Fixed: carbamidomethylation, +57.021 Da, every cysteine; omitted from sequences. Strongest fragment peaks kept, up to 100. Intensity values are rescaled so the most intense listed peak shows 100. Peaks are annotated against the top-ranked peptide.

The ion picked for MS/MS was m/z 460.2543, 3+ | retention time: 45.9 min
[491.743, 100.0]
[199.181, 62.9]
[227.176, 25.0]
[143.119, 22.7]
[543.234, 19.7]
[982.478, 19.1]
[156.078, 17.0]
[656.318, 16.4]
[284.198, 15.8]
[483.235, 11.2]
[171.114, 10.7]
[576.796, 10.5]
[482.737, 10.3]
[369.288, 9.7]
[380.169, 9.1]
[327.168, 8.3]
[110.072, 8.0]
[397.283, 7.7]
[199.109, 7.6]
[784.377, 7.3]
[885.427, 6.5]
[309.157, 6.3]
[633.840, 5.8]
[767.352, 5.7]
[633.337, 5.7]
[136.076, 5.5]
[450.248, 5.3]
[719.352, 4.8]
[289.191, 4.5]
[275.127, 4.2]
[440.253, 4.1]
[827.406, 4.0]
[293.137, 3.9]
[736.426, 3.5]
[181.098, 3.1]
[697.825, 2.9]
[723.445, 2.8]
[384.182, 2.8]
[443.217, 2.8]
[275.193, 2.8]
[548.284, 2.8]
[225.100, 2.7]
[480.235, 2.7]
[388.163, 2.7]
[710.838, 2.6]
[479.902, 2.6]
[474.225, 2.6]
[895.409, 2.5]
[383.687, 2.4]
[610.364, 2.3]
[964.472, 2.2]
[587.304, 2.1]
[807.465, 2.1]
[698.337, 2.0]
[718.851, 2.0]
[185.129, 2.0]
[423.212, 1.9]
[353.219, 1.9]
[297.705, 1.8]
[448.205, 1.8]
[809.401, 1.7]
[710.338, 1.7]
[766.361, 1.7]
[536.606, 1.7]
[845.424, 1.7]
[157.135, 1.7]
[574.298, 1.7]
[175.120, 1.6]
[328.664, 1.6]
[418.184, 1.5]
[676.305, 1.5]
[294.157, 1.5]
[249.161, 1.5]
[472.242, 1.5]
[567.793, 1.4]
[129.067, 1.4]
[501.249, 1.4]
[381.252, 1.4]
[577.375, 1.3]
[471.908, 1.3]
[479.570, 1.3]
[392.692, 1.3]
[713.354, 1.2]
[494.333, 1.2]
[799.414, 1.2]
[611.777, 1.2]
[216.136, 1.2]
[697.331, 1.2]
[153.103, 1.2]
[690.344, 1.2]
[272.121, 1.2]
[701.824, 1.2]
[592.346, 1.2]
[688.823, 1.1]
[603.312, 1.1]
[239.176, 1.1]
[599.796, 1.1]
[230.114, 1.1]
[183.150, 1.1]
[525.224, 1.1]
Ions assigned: 156.078 = y1 +H, 293.137 = y2 +H, 380.169 = y3 +S, 543.234 = y4 +Y, 272.121 = y4++, 656.318 = y5 +L, 328.664 = y5++, 784.377 = y6 +Q, 392.692 = y6++, 885.427 = y7 +T, 443.217 = y7++, 982.478 = y8 +P, 491.743 = y8++, 548.284 = y9++ +I, 576.796 = y10++ +G, 633.337 = y11++ +L, 227.176 = b2 +IL, 284.198 = b3 +G, 397.283 = b4 +I, 494.333 = b5 +P, 723.445 = b7 +TQ, 275.127 = y2-H2O, 525.224 = y4-H2O, 766.361 = y6-H2O, 767.352 = y6-NH3, 383.687 = y6-H2O++, 384.182 = y6-NH3++, 964.472 = y8-H2O, 482.737 = y8-H2O++, 483.235 = y8-NH3++, 567.793 = y10-H2O++, 577.375 = b6-H2O, 199.181 = a2, 369.288 = a4, 143.119 = internal LG-CO, 171.114 = internal LG, 181.098 = internal PT-H2O, 199.109 = internal PT, 225.100 = internal SH, 230.114 = internal TQ, 309.157 = internal PTQ-H2O, 327.168 = internal PTQ, 381.252 = internal LGIP, 388.163 = internal YSH, 440.253 = internal IPTQ, 501.249 = internal LYSH, 603.312 = internal PTQLY, 110.072 = immonium H, 136.076 = immonium Y, 633.840 = y11++ M+1
Suggested sequence: ILGIPTQLYSHH
Confidence: 99%
Other candidates: none
Mods: none | Precursor error: +0.4 ppm | Protein match: Pre-mRNA-processing factor 39 (PRPF39, Q86UA1) | Location: 232-243 | Observed mass: 1377.741 Da

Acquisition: organism=Homo sapiens. Spectra were acquired by HCD fragmentation.